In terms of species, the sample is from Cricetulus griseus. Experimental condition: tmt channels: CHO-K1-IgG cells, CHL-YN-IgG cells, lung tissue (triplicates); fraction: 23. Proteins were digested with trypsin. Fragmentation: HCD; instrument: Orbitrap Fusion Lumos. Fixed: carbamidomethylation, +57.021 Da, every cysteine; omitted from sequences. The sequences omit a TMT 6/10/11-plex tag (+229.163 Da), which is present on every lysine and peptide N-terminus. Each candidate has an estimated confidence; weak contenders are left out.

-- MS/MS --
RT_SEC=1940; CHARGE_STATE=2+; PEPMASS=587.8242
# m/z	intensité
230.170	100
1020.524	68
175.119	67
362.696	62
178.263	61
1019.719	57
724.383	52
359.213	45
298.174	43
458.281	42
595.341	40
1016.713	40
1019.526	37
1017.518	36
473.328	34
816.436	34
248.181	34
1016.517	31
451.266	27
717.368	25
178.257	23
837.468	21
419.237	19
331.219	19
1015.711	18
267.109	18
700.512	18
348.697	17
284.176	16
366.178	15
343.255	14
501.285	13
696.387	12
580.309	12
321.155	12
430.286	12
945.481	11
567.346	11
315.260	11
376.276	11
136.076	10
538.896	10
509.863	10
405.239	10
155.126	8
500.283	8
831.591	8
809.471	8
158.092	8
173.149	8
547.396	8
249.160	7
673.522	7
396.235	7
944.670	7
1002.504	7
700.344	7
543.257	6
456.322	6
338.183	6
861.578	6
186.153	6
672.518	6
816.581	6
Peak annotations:
y1+ +R 175.119
y2+ +Y 338.183
y3+ +L 451.266
y4+ +E 580.309
y5+ +H 717.368
y6+ +V 816.436
b1+ +E 359.213
b2+ +V 458.281
b3+ +H 595.341
b4+ +E 724.383
b4++ 362.696
b5+ +L 837.468
b5++ 419.237
y1-NH3+ 158.092
y2-NH3+ 321.155
y5-NH3+ 700.344
a1+ 331.219
a2+ 430.286
a3+ 567.346
a4+ 696.387
a5+ 809.471
internal-VHE 366.178
internal-HELY 543.257
imm(Y) 136.076
tag ion 230.170
Ranked matches:
1) EVHELYR (confidence 99%)
Chemical formula: C50[13C]4H84N13[15N]O15 | Intensity explained: 48% | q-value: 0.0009